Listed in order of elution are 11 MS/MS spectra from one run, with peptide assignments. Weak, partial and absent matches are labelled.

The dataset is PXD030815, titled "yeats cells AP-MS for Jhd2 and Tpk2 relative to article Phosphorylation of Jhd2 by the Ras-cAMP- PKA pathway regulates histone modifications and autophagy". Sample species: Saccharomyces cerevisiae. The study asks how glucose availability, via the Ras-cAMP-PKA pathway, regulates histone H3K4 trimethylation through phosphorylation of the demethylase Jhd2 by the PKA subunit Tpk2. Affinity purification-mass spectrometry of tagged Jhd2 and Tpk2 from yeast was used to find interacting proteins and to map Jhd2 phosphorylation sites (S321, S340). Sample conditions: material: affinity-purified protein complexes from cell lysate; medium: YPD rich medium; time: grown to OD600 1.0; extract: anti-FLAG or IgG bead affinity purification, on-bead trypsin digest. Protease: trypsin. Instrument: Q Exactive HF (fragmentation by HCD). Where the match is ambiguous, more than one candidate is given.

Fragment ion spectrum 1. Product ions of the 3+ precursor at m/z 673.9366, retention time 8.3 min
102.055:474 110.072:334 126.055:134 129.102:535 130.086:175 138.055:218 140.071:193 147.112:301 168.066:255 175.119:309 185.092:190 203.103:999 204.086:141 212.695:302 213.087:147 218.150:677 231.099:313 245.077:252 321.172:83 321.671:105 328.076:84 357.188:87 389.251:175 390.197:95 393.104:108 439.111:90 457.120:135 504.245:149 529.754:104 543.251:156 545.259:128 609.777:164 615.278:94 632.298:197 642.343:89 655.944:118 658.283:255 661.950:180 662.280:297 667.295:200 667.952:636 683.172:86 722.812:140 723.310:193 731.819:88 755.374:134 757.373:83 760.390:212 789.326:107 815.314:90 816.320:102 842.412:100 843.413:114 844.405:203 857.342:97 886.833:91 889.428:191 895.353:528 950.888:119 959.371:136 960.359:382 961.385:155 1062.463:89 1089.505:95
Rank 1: no reliable match

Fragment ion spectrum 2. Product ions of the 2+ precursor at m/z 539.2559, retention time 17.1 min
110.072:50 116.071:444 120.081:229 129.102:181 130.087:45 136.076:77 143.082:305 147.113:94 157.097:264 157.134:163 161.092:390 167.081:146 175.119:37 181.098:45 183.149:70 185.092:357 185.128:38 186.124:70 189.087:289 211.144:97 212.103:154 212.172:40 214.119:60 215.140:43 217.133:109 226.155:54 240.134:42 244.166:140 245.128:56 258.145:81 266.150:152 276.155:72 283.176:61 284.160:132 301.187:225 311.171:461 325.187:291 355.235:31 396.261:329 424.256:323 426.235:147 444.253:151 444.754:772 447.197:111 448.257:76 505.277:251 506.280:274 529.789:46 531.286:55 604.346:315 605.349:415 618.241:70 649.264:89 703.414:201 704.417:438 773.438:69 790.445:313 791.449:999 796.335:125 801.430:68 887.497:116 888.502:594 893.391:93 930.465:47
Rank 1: ALPFEEDEK
Assignment confidence: medium
Peak annotations:
imm F 120.081
y1-H2O 129.102
a2 157.134
y6 796.335
y7++ 447.197
y1 147.113
y7 893.391
y5 649.264
y2-H2O 258.145
y2 276.155
y1-NH3 130.087
b2 185.128

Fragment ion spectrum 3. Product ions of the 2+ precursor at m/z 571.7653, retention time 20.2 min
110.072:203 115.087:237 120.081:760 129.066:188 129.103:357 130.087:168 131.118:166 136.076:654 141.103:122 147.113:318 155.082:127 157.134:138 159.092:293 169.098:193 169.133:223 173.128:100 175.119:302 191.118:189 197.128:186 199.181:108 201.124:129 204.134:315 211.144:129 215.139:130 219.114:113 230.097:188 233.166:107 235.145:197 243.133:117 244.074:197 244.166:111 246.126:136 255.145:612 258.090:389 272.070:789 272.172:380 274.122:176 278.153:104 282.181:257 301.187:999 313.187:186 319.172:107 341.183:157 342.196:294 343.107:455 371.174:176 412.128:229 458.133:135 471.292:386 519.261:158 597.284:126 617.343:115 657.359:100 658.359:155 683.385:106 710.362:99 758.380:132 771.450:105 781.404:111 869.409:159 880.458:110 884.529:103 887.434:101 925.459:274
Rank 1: IC[+57.0215]EAYDIMK
Assignment confidence: very low
Peak annotations:
imm Y 136.076
y1-H2O 129.103
y1 147.113
b2 274.122
y1-NH3 130.087
y7 869.409
a2 246.126
y2 278.153

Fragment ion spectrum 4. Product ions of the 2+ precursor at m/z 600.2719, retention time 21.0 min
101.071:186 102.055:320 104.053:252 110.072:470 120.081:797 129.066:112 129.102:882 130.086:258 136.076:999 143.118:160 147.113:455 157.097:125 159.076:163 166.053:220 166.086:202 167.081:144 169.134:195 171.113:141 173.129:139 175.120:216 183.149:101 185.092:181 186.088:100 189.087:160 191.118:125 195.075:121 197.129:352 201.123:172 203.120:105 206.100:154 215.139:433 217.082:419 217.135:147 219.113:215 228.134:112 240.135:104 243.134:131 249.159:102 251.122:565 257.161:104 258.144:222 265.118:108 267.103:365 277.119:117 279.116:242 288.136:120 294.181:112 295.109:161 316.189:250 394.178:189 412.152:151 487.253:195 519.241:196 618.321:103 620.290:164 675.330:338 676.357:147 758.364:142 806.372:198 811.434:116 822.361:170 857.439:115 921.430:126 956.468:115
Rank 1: MFVM[+15.9949]GVNEEK
Assignment confidence: medium
Could also be: M[+15.9949]FVMGVNEEK (very low)
Same sequence; the site is what is uncertain.
Peak annotations under the best match:
y1-H2O 129.102
imm F 120.081
a2 251.122
y1 147.113
y6 675.330
imm E 102.055
y1-NH3 130.086
imm M 104.053
b2 279.116
y2-H2O 258.144
y4 519.241
int FVM[+15.9949] 394.178
y7 822.361
y7-CH4SO 758.364
y8 921.430
y8-CH4SO 857.439

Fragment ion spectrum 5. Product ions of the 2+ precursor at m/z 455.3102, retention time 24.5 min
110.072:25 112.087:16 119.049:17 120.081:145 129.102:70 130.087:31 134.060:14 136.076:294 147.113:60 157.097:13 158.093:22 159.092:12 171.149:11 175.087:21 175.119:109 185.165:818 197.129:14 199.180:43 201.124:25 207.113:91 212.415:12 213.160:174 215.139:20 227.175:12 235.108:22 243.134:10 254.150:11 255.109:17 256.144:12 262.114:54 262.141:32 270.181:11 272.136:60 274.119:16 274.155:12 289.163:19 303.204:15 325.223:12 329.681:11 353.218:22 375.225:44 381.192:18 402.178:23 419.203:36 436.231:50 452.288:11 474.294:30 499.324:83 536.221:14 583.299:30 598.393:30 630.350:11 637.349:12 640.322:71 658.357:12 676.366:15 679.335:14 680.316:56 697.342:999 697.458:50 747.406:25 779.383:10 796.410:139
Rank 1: VLVVPVGVK
Assignment confidence: medium
Peak annotations:
a2 185.165
b2 213.160
y5 499.324
y1-H2O 129.102
y1 147.113
y7 697.458
y1-NH3 130.087
y6 598.393
int VPVG 353.218
y3 303.204
int PVG 254.150

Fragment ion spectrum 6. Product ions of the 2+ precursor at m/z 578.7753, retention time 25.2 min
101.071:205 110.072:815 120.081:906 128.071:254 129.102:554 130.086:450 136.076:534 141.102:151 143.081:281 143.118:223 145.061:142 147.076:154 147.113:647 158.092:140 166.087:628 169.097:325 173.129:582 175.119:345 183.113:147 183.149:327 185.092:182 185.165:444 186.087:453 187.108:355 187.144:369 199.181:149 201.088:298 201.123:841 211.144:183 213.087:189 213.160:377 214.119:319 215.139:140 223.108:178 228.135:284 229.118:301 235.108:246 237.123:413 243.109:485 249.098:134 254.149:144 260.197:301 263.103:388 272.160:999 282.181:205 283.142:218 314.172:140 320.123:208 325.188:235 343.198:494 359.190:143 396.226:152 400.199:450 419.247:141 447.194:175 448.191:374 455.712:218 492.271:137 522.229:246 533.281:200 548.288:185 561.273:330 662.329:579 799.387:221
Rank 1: LDEHNELMR
Assignment confidence: high
Mods: none; Monoisotopic mass: 1155.5343 Da; Bonds covered: 7 of 8; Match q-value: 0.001; Protein: DNA-directed RNA polymerase II subunit RPB1 (RPO21, P04050)
Peak annotations:
a2 201.123
imm H 110.072
y5 662.329
y6++ 400.199
y1 175.119
b2 229.118
y8++ 522.229
y6 799.387
y7-H2O++ 455.712
y4 548.288
y3 419.247
y1-NH3 158.092

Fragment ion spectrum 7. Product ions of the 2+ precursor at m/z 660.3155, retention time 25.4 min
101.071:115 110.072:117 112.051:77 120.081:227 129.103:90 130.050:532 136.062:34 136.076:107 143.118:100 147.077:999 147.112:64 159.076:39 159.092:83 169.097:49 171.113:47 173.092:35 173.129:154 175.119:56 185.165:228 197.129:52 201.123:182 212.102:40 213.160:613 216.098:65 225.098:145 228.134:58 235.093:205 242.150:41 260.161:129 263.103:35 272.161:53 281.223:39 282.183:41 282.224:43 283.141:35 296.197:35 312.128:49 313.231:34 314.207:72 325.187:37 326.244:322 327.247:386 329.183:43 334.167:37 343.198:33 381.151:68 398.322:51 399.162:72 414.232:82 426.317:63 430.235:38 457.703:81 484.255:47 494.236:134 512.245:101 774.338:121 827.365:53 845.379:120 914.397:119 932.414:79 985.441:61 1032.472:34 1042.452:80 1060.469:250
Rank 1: KEFNDPSNAGLQ
Assignment confidence: low
Peak annotations:
y1 147.077
y1-NH3 130.050
b10 1060.469
imm F 120.081
y2 260.161
b8-H2O 914.397
imm Q 101.071
b8-H2O++ 457.703
b10-H2O 1042.452
b8 932.414
b9-H2O 985.441
y2-H2O 242.150
a10 1032.472

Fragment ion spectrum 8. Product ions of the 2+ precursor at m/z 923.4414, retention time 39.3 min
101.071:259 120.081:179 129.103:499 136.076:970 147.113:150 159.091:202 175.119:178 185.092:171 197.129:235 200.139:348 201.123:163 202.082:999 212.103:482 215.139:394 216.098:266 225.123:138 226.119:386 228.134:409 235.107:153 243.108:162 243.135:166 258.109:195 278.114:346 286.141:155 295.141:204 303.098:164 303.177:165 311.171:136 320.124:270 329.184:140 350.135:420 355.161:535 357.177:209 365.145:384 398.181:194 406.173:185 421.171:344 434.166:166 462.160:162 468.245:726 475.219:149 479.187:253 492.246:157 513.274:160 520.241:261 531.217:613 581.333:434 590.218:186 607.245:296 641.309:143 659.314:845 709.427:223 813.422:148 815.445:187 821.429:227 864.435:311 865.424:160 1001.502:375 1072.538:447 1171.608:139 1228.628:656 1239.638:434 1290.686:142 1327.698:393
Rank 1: SNYNQPQELIKPNWD
Assignment confidence: high
Mods: none; Monoisotopic mass: 1844.8693 Da; Bonds covered: 8 of 14; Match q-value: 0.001; Protein: ATP-dependent RNA helicase DBP2 (DBP2, P24783)
Peak annotations:
b2 202.082
imm Y 136.076
y5 659.314
int PQEL 468.245
y4 531.217
int PQE 355.161
y10 1239.638
int PQELI 581.333
b3 365.145
b5 607.245
y2 320.124
imm Q 101.071
b4 479.187
int PQELIK 709.427
imm W 159.091
int PNW 398.181
b5-NH3 590.218
int YNQ 406.173
y3 434.166
b4-NH3 462.160
y5-H2O 641.309

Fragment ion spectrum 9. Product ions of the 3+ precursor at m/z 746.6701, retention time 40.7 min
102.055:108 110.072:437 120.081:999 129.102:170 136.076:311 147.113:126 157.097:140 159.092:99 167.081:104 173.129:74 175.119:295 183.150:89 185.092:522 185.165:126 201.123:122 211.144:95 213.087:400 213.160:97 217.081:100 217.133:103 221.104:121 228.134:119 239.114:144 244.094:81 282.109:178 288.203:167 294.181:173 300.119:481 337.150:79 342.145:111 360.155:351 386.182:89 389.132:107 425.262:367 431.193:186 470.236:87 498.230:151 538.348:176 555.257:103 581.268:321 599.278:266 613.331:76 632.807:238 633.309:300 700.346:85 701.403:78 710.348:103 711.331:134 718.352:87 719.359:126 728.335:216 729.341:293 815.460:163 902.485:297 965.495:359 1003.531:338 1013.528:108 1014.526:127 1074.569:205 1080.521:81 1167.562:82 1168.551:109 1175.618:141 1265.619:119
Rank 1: DPFADTGDDETATSNYIHIR
Assignment confidence: high
Mods: none; Monoisotopic mass: 2236.9873 Da; Bonds covered: 14 of 19; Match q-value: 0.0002; Protein: Eukaryotic translation initiation factor eIF-1 (SUI1, P32911)
Peak annotations:
imm F 120.081
a2 185.092
imm H 110.072
b2 213.087
y3 425.262
b3 360.155
y8 1003.531
imm Y 136.076
y7 902.485
y1 175.119
y9 1074.569
b4 431.193
y4 538.348
y2 288.203
y6 815.460
y10 1175.618
b3-H2O 342.145
imm E 102.055
int DTGD 389.132
y12++ 710.348
int DT 217.081
y5 701.403

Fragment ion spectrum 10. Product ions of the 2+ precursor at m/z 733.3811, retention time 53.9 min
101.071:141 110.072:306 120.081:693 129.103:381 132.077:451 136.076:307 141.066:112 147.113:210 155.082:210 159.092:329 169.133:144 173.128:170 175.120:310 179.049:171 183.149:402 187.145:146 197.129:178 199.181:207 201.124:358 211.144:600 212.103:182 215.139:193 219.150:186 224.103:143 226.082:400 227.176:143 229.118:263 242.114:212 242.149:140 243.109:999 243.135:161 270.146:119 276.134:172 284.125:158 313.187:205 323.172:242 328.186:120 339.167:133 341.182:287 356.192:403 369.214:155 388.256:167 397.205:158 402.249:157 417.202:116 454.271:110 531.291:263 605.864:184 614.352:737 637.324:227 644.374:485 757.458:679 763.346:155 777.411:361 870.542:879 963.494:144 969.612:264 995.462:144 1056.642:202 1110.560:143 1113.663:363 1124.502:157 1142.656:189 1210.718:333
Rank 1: NQLFWYPEGIAK
Assignment confidence: fairly high
Mods: none; Monoisotopic mass: 1464.7402 Da; Bonds covered: 7 of 11; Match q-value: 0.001
Peak annotations:
b2 243.109
y6 614.352
imm F 120.081
b3 356.192
b2-NH3 226.082
y1-H2O 129.103
y7 777.411
y2-NH3 201.124
imm W 159.092
imm Y 136.076
y1 147.113
y4 388.256
int PEG 284.125
int PEGI 397.205
y8 963.494
y9 1110.560
imm Q 101.071
int GIA 242.149
b3-NH3 339.167

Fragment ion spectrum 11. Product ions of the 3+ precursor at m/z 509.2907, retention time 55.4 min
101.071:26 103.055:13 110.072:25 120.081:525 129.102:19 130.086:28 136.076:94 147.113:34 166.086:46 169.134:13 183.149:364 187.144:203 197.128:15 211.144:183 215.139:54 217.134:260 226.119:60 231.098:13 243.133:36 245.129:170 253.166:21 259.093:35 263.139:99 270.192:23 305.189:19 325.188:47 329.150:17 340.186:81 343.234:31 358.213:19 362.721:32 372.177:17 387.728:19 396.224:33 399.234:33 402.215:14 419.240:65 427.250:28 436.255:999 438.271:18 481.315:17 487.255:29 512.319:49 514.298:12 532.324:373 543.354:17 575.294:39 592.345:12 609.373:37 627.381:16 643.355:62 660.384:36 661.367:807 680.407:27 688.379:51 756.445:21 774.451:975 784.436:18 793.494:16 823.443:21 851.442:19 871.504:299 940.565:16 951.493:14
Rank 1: TIEEIFLHSLPVK
Assignment confidence: fairly high
Mods: none; Monoisotopic mass: 1524.8552 Da; Bonds covered: 7 of 12; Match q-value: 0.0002; Protein: Small ribosomal subunit protein uS5 (RPS2, P25443)
Peak annotations:
imm F 120.081
a2 187.144
b2 215.139
y1 147.113
y3 343.234
y1-NH3 130.086
y6 680.407
imm H 110.072
y1-H2O 129.102
y5 543.354
y7 793.494
y8 940.565
b2-H2O 197.128